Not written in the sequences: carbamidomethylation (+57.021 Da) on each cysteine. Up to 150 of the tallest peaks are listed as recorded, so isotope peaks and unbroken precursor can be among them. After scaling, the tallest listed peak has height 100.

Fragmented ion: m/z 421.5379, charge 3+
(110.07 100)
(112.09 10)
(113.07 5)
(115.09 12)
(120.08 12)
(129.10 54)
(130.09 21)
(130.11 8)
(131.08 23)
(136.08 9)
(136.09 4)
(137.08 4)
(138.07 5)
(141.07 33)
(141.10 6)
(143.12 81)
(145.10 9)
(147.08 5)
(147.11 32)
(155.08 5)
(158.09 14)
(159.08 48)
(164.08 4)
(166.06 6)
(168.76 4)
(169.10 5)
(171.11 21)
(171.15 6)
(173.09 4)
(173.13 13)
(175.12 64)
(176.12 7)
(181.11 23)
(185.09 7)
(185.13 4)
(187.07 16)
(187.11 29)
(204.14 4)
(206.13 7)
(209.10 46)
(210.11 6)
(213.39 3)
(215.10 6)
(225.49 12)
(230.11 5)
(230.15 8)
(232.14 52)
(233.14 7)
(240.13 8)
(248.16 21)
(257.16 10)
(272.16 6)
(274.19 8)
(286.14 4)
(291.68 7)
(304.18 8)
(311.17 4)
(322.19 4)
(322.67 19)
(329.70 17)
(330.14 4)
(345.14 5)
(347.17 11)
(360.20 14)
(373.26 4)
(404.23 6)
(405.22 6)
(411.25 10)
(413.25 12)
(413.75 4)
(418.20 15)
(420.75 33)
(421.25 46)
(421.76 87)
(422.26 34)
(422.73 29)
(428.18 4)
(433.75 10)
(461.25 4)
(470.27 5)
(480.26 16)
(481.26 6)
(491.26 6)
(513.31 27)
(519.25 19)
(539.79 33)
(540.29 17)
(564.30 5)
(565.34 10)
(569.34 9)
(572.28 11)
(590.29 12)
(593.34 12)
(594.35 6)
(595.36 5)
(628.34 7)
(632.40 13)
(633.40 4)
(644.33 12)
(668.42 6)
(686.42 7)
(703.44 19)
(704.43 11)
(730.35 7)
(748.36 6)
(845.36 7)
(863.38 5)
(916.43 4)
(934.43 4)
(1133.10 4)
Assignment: GLSAADGTATADGR
Probability correct: 0.99
Next best: none found
Precursor error: +1.6 ppm; Cleavages seen: 10 of 13; Measured neutral mass: 1261.592 Da
Fragment ions:
y1 175.12
y2 232.14
y3 347.17
y4 418.20
y5 519.25
y6 590.29
y8 748.36
y9 863.38
y10 934.43
b2 171.11
b11 916.43
y1-17 158.09
y3-17 330.14
y6-18 572.28
y8-18 730.35
b3-18 240.13
b4-18 311.17
a2 143.12
a3 230.15
internal SAA 230.11
internal SAAD 345.14
imm. R-17 112.09
y1+i 176.12
y2+i 233.14

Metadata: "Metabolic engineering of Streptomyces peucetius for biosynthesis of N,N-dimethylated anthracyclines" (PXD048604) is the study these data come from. Taxonomy: Streptomyces peucetius subsp. caesius. Protease used: trypsin. Instrument: Q Exactive HF (fragmentation by HCD).